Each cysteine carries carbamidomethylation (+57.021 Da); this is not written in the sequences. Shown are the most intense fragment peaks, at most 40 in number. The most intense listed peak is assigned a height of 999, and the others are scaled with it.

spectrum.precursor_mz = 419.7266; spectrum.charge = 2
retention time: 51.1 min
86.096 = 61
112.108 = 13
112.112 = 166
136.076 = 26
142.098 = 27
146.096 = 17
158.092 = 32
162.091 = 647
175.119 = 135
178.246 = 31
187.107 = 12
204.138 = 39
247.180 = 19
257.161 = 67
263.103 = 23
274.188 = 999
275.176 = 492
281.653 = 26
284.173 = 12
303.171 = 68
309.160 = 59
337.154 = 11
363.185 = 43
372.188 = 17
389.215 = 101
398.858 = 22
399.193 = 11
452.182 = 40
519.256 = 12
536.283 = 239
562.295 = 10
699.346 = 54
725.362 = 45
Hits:
  SKSFDVR, 45%
  SKSDFVR, 25%
Fragment ions (best match):
- y1+ +R, 175.12
- y2+ +V, 274.19
- y3+ +D, 389.22
- y4+ +F, 536.28
- y1-NH3+, 158.09
- y2-NH3+, 257.16
- y3-NH3+, 372.19
- y4-NH3+, 519.26
- FD internal, 263.10

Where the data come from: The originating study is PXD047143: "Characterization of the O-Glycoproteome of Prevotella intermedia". The biological material was derived from Prevotella intermedia ATCC 25611 = DSM 20706. Conditions of this sample: strain: ATCC 25611. For digestion, trypsin was used. Acquired on Orbitrap Fusion Lumos.